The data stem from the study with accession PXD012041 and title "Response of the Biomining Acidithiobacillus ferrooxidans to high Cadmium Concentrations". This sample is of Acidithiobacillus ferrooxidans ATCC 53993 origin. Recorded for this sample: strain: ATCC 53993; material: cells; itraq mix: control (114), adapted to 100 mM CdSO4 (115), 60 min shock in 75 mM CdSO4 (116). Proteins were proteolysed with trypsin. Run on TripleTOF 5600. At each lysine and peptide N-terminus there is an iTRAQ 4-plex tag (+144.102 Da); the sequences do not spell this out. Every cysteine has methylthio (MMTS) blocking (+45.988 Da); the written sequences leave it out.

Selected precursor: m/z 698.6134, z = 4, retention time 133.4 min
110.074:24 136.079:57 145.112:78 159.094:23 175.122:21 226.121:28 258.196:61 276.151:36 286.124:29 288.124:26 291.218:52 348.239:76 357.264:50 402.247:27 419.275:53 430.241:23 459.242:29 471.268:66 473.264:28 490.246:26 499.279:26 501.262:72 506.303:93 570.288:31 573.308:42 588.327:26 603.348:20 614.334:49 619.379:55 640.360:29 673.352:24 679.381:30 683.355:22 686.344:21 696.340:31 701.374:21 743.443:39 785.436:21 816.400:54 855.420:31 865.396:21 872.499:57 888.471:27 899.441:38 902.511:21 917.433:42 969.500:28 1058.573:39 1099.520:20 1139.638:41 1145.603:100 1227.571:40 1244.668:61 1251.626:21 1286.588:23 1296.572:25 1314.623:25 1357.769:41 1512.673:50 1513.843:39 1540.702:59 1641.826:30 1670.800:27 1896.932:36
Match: MPQLSDTMTEGVLVSWEKPAGAR (confident, 99%)
Modifications: only the fixed ones
Calculated monoisotopic mass: 2790.4288 Da
Precursor error: -1.5 ppm
Order not fixed by the main ion series: P2-Q3, M8-E10, G11-V12, E17-K18, P19-A22
Annotated peaks:
110.074 24 unassigned
136.079 57 unassigned
145.112 78 unassigned
159.094 23 immonium W
175.122 21 y1
226.121 28 unassigned
258.196 61 unassigned
276.151 36 b1
286.124 29 unassigned
288.124 26 unassigned
291.218 52 unassigned
348.239 76 unassigned
357.264 50 unassigned
402.247 27 unassigned
419.275 53 unassigned
430.241 23 unassigned
459.242 29 unassigned
471.268 66 y5
473.264 28 a3
490.246 26 unassigned
499.279 26 unassigned
501.262 72 b3
506.303 93 unassigned
570.288 31 unassigned
573.308 42 y9++
588.327 26 unassigned
603.348 20 unassigned
614.334 49 b4
619.379 55 unassigned
640.360 29 unassigned
673.352 24 unassigned
679.381 30 y11++
683.355 22 b5-H2O
686.344 21 unassigned
696.340 31 unassigned
701.374 21 b5
743.443 39 unassigned
785.436 21 unassigned
816.400 54 b6
855.420 31 unassigned
865.396 21 unassigned
872.499 57 y7
888.471 27 unassigned
899.441 38 b7-H2O
902.511 21 unassigned
917.433 42 b7
969.500 28 unassigned
1058.573 39 y8
1099.520 20 unassigned
1139.638 41 unassigned
1145.603 100 y9
1227.571 40 unassigned
1244.668 61 y10
1251.626 21 unassigned
1286.588 23 unassigned
1296.572 25 unassigned
1314.623 25 unassigned
1357.769 41 y11
1512.673 50 unassigned
1513.843 39 y13
1540.702 59 unassigned
1641.826 30 unassigned
1670.800 27 unassigned
1896.932 36 unassigned